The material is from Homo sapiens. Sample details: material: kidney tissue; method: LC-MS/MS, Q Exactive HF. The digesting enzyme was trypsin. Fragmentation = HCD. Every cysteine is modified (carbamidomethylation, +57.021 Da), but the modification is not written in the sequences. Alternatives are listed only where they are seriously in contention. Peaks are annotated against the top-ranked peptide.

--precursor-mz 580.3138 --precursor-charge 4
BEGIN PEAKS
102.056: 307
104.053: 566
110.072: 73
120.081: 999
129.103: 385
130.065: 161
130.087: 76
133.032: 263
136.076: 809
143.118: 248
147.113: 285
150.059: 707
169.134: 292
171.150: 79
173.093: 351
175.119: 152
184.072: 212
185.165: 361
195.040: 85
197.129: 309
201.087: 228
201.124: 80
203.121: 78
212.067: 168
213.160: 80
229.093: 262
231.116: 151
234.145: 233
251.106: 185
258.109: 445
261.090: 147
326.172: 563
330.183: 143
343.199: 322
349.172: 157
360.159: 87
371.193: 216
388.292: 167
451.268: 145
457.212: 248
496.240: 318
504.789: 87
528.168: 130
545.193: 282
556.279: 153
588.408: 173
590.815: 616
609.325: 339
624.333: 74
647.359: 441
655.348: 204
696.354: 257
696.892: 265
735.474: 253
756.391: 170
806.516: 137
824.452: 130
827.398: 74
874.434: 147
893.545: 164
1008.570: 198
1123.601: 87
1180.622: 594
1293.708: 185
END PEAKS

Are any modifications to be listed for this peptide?
None.

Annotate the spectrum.
mz,ion
120.081,imm(F)
590.815,y11^2
1180.622,y11
104.053,imm(M)
326.172,int. PVE
258.109,b3
647.359,y12^2
129.103,y1-H2O
185.165,int. VI-CO
173.093,a2
343.199,a4
197.129,int. PV
102.056,imm(E)
169.134,int. PV-CO
147.113,y1
696.892,y13^2
696.354,b7
735.474,y6
457.212,int. PVEM
201.087,b2
371.193,b4
655.348,int. PVEMVV
1008.570,y9
1293.708,y12
588.408,y5
388.292,y3
893.545,y8
556.279,int. PVEMV
231.116,int. MV
261.090,int. EM
330.183,int. MVV
806.516,y7
1123.601,y10
360.159,int. VEM
504.789,y9^2
201.124,int. TV
213.160,int. VI
203.121,int. MV-CO
130.087,y1-NH3
827.398,b8

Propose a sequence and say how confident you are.
AEGIPVEMVVIGDDSAFTVLKK
Assignment confidence: high, 99%

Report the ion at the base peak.
What appears at m/z 120.081 is imm(F), namely the immonium ion of phenylalanine.

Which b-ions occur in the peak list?
b2, b3, b4, b7 and b8.

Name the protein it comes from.
Triokinase/FMN cyclase (TKFC, Q3LXA3), residues 127 to 148.